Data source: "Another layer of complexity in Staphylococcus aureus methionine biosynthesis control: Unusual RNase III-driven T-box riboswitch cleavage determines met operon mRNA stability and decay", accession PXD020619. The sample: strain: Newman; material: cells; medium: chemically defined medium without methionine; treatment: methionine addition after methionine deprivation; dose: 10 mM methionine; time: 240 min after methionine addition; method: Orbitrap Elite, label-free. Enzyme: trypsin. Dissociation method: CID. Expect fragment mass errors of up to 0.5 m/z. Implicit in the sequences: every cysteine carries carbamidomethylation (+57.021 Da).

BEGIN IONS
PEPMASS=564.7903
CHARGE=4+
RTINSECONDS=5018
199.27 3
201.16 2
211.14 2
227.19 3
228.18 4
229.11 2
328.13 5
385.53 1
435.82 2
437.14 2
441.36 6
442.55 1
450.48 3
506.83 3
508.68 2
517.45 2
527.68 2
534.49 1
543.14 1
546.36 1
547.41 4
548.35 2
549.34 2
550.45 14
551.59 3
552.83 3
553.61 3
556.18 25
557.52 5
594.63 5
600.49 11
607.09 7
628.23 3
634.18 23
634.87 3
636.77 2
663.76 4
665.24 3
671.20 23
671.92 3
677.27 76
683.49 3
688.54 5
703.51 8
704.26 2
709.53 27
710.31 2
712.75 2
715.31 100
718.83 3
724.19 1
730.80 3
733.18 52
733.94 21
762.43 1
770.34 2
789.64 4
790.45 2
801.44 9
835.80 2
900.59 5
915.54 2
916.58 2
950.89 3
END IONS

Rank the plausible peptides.
INETESEKLLSLEDTLHER (prob. 99%)

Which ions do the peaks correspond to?
b2 (228.18), y9++ (550.45), y15+++ (600.49), y10++ (607.09), y16+++ (634.18), y17-H2O+++ or b12-NH3++ (671.20), y17+++ (677.27), y18+++ (715.31), b14++ (801.44)

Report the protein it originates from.
ATP-dependent Clp protease ATP-binding subunit ClpC (clpC, Q99W78), residues 491 to 509.